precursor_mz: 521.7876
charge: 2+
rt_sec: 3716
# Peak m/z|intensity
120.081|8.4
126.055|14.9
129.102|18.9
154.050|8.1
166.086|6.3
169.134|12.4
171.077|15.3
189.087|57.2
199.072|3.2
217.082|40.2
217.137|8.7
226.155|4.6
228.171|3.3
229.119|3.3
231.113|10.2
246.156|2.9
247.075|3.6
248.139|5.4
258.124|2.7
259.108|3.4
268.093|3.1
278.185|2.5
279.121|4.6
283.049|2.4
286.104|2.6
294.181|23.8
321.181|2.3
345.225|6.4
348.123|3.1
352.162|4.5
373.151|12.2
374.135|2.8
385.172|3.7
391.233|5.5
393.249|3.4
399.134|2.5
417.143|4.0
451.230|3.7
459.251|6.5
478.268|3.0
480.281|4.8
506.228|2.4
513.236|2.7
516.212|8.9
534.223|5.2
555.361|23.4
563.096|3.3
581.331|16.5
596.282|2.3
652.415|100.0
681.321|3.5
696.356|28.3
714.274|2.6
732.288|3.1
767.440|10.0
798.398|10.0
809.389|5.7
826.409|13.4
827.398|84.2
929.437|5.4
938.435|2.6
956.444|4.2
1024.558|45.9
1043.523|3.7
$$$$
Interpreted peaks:
| m/z | ion |
|---|---|
| 120.08 | imm F |
| 246.16 | y2+ |
| 248.14 | a2+ |
| 258.12 | b2-H2O+ |
| 259.11 | b2-NH3+ |
| 278.19 | y5++ |
| 345.23 | y3+ |
| 373.15 | b3-H2O+ |
| 374.14 | b3-NH3+ |
| 555.36 | y5+ |
| 652.42 | y6+ |
| 681.32 | b6-NH3+ |
| 767.44 | y7+ |
Rank 1: QFDPPIVAR
Chance of being right: 0.99
Formula: C48H75N13O13 | Precursor error: -0.1 ppm | Cleavages seen: 5 of 8 | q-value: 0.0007 | From protein: Coagulation factor V (F5, P12259) | Residues: 2031-2039
Likely co-fragmented peptide: SEMDTSVKF, 2+, precursor 522.24. Ions: y1+ 166.09, b2+ 217.08, y2+ 294.18, b3+ 348.12, y3+ 393.25, y4+ 480.28, y5+ 581.33, y6+ 696.36, y7+ 827.40, y8+ 956.44

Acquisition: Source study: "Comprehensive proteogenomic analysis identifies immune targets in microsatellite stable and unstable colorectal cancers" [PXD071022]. This sample is of Homo sapiens origin. The sample: material: primary tumor tissue (colon); clinical group: colorectal adenocarcinoma; extract: HLA class I peptides (W6/32 immunoprecipitation). No protease was used to prepare these peptides. Instrument used: Orbitrap Ascend.